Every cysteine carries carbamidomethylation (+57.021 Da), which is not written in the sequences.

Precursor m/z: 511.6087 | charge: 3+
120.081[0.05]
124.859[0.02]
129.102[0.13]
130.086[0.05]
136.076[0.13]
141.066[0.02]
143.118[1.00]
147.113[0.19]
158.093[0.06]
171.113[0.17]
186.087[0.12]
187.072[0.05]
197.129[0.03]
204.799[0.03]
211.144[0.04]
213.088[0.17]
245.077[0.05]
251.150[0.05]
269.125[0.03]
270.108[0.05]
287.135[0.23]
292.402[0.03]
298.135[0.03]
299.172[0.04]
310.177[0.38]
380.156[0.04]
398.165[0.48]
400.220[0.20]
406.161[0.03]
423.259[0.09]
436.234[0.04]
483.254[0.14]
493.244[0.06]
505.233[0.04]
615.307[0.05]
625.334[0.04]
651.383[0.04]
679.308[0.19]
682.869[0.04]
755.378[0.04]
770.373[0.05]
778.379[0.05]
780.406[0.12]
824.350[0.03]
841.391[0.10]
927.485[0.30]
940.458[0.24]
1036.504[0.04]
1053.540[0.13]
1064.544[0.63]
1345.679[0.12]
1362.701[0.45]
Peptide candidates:
- GLNALHFEEVIYK - 0.99
Modifications: none | Formula: C72H109N17O20 | Calculated monoisotopic mass: 1531.8035 Da | Matched intensity: 59% | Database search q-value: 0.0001 | Measured neutral mass: 1531.804 Da | Order not shown by the fragments: G1-L2, N3-L5, F7-V10
Explained peaks:
  120.081 Imm-F
  129.102 y1-18
  130.086 y1-17
  136.076 Imm-Y
  143.118 a2
  147.113 y1
  158.093 int NA-28
  171.113 b2
  186.087 int NA
  251.150 int LH
  299.172 int LNA
  310.177 y2
  406.161 int FEE
  423.259 y3
  436.234 int NALH
  505.233 int FEEV
  927.485 y7
  1064.544 y8
  1345.679 y11-17
  1362.701 y11

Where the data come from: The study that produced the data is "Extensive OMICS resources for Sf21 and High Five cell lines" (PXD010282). The study covers Spodoptera frugiperda and Trichoplusia ni. The sample: strain: High Five; material: cells; extract: tryptic peptides, high pH reversed-phase prefractionated; method: MaxQuant Andromeda peak list, HCD FTMS. Digestion protease: trypsin. The peak lists were processed by MaxQuant, which moves fragments of known charge to their 1+ m/z.